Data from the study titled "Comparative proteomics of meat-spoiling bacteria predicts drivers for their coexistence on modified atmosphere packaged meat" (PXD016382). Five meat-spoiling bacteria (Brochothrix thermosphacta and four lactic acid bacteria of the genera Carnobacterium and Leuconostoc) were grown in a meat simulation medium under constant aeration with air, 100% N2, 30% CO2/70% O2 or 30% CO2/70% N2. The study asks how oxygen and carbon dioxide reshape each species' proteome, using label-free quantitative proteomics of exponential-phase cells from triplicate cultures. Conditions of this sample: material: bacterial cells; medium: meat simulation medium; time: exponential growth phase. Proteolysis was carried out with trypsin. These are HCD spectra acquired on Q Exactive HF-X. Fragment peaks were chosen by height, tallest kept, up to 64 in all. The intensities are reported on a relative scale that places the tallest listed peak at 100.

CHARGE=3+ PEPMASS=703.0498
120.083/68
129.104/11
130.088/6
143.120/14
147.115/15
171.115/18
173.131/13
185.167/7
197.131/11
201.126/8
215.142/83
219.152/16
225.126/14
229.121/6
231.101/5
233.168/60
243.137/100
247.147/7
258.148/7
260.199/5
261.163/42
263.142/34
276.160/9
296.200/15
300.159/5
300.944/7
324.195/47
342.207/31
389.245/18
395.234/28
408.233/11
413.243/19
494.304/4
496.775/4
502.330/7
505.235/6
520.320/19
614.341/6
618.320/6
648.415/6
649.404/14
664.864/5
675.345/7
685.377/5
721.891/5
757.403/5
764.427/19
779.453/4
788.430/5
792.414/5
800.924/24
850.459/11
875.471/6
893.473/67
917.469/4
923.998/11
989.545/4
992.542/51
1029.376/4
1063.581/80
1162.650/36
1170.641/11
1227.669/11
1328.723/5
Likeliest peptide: FLFVSANTGPFFMKPYLK [99%]
Modified residues: none; Formula: C105H151N21O23S; Monoisotopic mass: 2106.1012 Da; Intensity explained: 29%; Cleavages seen: 13 of 17; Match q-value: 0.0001; Source protein: NAD(P)H-binding protein (C122C_0909, A0A9Q3XSL2); Location: 112-129
Assigned peaks:
immonium F 120.08
y(1)-H2O 129.10
y(1)-NH3 130.09
y(1) 147.12
a(2) 233.17
VSA internal 258.15
y(2) 260.20
b(2) 261.16
b(3) 408.23
y(4) 520.32
y(10)^2 614.34
y(5) 648.42
y(11)^2 664.86
y(12)^2 721.89
y(13)^2 757.40
y(6) 779.45
y(14)-NH3^2 792.41
y(14)^2 800.92
y(15)^2 850.46
y(16)^2 924.00
y(9) 1170.64
y(10) 1227.67
y(11) 1328.72
Probable co-eluting peptide: ELVAVEDFLLEK, 2+, precursor 702.89. Ions: b(2) 243.14, y(2) 276.16, b(3) 342.21, y(3) 389.25, b(4) 413.24, y(4) 502.33, y(5) 649.40, y(6) 764.43, y(7) 893.47, y(8) 992.54, y(9) 1063.58, y(10) 1162.65